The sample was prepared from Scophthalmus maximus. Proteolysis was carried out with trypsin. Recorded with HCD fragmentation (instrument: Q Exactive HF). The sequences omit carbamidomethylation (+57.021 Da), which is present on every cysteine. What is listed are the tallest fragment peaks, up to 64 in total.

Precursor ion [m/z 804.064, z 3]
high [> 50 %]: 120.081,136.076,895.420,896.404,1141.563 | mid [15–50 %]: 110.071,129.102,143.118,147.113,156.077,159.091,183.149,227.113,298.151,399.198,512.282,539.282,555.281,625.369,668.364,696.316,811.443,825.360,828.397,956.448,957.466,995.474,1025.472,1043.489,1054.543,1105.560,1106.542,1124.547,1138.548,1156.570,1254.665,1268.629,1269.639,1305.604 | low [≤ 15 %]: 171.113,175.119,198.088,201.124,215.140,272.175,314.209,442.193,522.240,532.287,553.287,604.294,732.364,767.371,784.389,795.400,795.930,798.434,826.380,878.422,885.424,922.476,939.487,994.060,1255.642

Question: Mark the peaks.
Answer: y1 +K at 147.113; y6 at 696.316; y7 +E at 825.360; y8 +A at 896.404; y9 +V at 995.474; y11 +YF at 1305.604; b5 at 604.294; b6 +Y at 767.371; b7 +Q at 895.420; b9 +PI at 1105.560; b10 +Y at 1268.629; y1-H2O at 129.102; y2-NH3 at 201.124; y10-H2O at 1124.547; immonium F at 120.081; immonium Y at 136.076; b10 13C at 1269.639

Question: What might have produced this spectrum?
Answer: YPITEYQPIYFVAESFEDAK
Match probability: 90%
Lower-ranked matches: -

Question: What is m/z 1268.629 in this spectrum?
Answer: The peak at m/z 1268.629 comes from b10, that is, the first 10 residues (YPITEYQPIY), charge 1+.

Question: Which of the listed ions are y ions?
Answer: y1, y6, y7, y8, y9 and y11.

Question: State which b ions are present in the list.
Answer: b5, b6, b7, b9 and b10.